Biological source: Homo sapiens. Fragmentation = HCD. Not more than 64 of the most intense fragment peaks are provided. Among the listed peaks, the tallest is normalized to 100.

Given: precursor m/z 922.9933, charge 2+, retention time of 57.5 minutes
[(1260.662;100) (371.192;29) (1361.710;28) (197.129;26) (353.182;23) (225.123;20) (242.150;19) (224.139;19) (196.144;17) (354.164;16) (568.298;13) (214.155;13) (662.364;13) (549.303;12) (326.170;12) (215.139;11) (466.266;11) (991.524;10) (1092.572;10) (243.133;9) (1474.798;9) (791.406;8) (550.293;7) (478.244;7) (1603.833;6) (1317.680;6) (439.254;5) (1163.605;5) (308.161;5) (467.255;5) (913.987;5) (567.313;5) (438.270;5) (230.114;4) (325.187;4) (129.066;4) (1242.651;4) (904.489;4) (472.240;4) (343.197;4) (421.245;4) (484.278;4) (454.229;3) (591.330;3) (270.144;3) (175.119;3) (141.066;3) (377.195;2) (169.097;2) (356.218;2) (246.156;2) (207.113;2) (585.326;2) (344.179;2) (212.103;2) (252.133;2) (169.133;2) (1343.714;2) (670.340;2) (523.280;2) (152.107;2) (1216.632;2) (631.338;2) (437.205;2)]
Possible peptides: {"QLEITPATSLEALTMAR": "99%"}
Modified residues: none | Formula: C79H137N21O27S | Theoretical neutral mass: 1843.9713 Da | Matched intensity: 82% | Backbone bonds with an ion: 15 of 16 | Neutral mass: 1843.972 Da | Residues whose order the peaks leave open: Q1-L2
Peak assignments: internal PA = 169.097, y1 = 175.119, internal IT-H2O = 197.129, a2 = 214.155, internal IT = 215.139, b2-H2O = 224.139, b2-NH3 = 225.123, b2 = 242.150, internal LE = 243.133, y2 = 246.156, internal TPA-H2O = 252.133, internal TPA = 270.144, internal EIT-H2O = 326.170, a3 = 343.197, internal EIT = 344.179, b3-H2O = 353.182, b3-NH3 = 354.164, internal LEI = 356.218, b3 = 371.192, y3 = 377.195, b4-H2O = 466.266, b4-NH3 = 467.255, y4 = 478.244, b4 = 484.278, b5-H2O = 567.313, b5-NH3 = 568.298, b5 = 585.326, y5 = 591.330, y6 = 662.364, y7 = 791.406, y8 = 904.489, p-H2O++ = 913.987, y9 = 991.524, y10 = 1092.572, y11 = 1163.605, y12-H2O = 1242.651, y12 = 1260.662, y13 = 1361.710, y14 = 1474.798, y15 = 1603.833